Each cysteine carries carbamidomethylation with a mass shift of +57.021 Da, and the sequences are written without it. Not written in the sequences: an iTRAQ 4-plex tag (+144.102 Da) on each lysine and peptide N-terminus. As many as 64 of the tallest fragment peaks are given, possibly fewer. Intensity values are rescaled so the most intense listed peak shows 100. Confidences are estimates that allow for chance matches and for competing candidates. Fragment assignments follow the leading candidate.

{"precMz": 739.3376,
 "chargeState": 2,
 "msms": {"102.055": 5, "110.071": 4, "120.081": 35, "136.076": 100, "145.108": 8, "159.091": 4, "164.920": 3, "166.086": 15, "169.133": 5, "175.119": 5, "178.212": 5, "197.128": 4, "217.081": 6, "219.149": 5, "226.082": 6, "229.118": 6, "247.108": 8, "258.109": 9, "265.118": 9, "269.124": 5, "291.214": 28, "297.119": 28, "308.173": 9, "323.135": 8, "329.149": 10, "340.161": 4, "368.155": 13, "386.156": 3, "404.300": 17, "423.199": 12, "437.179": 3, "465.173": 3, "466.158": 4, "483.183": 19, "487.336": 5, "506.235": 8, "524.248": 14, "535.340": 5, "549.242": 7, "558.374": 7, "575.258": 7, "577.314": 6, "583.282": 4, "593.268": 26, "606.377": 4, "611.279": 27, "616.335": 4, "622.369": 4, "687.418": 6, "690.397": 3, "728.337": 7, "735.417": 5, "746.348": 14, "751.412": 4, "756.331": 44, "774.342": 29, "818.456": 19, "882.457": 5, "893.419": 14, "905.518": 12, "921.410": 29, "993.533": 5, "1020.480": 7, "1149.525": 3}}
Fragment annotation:
166.086 → y1+
329.149 → y2+
308.173 → b1+
423.199 → b2+
524.248 → b3+
611.279 → b4+
774.342 → b5+
921.410 → b6+
1020.480 → b7+
1149.525 → b8+
506.235 → b3-H2O+
593.268 → b4-H2O+
756.331 → b5-H2O+
583.282 → a4+
746.348 → a5+
893.419 → a6+
217.081 → int DT
229.118 → int VE
102.055 → imm. E
120.081 → imm. F
136.076 → imm. Y
145.108 → intact tag
Best match: YDTSYFVEYF (confident)
Modifications: only the fixed ones
Calculated monoisotopic mass: 1476.6571 Da
Cleavages seen: 9 of 9
Taxon: Mus musculus
Residues the ladder does not order: none

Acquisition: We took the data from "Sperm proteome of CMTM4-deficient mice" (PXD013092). The analysed material came from Mus musculus. Recorded for this sample: material: sperm; itraq mix: Cmtm4 knockout and wild type. The proteins were cleaved with trypsin. Source instrument: Q Exactive.